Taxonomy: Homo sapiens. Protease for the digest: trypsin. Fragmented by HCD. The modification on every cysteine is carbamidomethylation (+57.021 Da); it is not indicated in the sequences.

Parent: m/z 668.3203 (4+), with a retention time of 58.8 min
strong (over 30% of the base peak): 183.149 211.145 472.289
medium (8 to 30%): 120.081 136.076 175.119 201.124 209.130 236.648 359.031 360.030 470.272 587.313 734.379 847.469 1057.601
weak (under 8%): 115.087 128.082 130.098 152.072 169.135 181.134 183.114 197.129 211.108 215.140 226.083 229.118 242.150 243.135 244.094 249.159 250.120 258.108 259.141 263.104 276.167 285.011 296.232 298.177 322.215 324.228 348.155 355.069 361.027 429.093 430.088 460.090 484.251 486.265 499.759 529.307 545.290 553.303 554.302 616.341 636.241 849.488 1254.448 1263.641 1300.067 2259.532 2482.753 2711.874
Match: QEYSEN[Deamidated]NENYIEVPLIFDPVTR
Conf.: 30%
Not ruled out: QEYSENN[Deamidated]ENYIEVPLIFDPVTR [25%]; QEYSENNEN[Deamidated]YIEVPLIFDPVTR [25%]; another sequence or form [20%]
Localization is not certain.
Fragment annotation, taking the likeliest candidate:
120.08 immonium F
136.08 immonium Y
169.14 int. VP-CO
175.12 y1
183.11 int. VT-H2O
183.15 int. PL-CO
197.13 int. VP
201.12 int. VT
211.11 int. EV-H2O
211.15 int. PL
215.14 int. IE-CO
226.08 int. NE-H2O
229.12 int. EV
236.65 y4^2+
243.14 int. IE
244.09 int. NE
258.11 b2
259.14 y2-NH3
263.10 int. FD
276.17 y2
298.18 int. PVT
324.23 int. PLI
472.29 y4
529.31 y9^2+
587.31 y5
734.38 y6
847.47 y7
1057.60 y9
1254.45 b10-H2O